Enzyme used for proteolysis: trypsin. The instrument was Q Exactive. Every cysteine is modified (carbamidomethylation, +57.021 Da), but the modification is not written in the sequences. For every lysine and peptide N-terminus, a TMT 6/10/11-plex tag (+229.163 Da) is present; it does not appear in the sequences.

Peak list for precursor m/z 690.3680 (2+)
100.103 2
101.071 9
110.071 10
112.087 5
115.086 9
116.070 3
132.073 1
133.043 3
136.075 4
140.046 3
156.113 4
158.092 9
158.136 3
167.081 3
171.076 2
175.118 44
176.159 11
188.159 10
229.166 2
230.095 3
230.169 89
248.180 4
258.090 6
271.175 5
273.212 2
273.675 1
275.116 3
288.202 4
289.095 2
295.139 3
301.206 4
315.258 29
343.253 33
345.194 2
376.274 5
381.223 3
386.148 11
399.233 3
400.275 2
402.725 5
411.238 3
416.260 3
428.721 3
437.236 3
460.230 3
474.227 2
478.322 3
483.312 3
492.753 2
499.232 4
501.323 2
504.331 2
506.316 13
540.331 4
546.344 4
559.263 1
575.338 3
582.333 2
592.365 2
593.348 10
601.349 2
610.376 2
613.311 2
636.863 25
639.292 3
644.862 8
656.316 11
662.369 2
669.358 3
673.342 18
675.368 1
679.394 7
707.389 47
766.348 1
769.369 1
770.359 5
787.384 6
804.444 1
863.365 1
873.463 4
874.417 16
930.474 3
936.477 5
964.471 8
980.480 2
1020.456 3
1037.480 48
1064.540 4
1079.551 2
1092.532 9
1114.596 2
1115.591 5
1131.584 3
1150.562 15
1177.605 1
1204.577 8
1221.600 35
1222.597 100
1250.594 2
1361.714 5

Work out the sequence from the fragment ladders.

Taking the precursor at m/z 690.3680 with its charge of 2+, we get a neutral mass of 1378.721 Da.

y series, read from the C-terminus, starting from water plus a proton (19.018):
y1 175.118: +156.100 = R
y2 288.202: +113.084 = L/I
y3 416.260: +128.058 = Q
y5 673.342: +257.082 = perhaps C(+57.02) + P, or E + Q (order unknown)
y6 787.384: +114.042 = N
y7 874.417: +87.033 = S
y8 1037.480: +163.063 = Y
From the final y ion to the whole peptide (MH+): 342.25 = L/I with the terminal +229.16

Take a proton (1.007) as the start and read the b series from the N-terminus:
b1 343.253: +342.246 = L/I with the terminal +229.16
b2 506.316: +163.063 = Y
b3 593.348: +87.032 = S
b4 707.389: +114.041 = N
b5 804.444: +97.055 = P
b6 964.471: +160.027 = C(+57.02)
b7 1092.532: +128.061 = Q
How far from the last b ion to MH+ minus water? 269.19 = perhaps L/I + R (order unknown)

With a calculated mass of 1378.723 Da, IYSNPCQLR is the matched peptide. Note that the steps do not separate L from I.

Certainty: 99%
Fragment ions: y1 at 175.12, y2 at 288.20, y3 at 416.26, y5 at 673.34, y6 at 787.38, y7 at 874.42, y8 at 1037.48, b1 at 343.25, b2 at 506.32, b3 at 593.35, b4 at 707.39, b5 at 804.44, b6 at 964.47, b7 at 1092.53, y1-NH3 at 158.09, y2-NH3 at 271.18, y3-NH3 at 399.23, y4-NH3 at 559.26, y5-NH3 at 656.32, y6-NH3 at 770.36, y8-NH3 at 1020.46, b3-H2O at 575.34, a1 at 315.26, a2 at 478.32, a4 at 679.39, a6 at 936.48, a7 at 1064.54, int. PCQ at 386.15, int. PCQL at 499.23, Q immonium at 101.07, R-NH3 immonium at 112.09, C(cam) immonium at 133.04, Y immonium at 136.08, whole tag at 230.17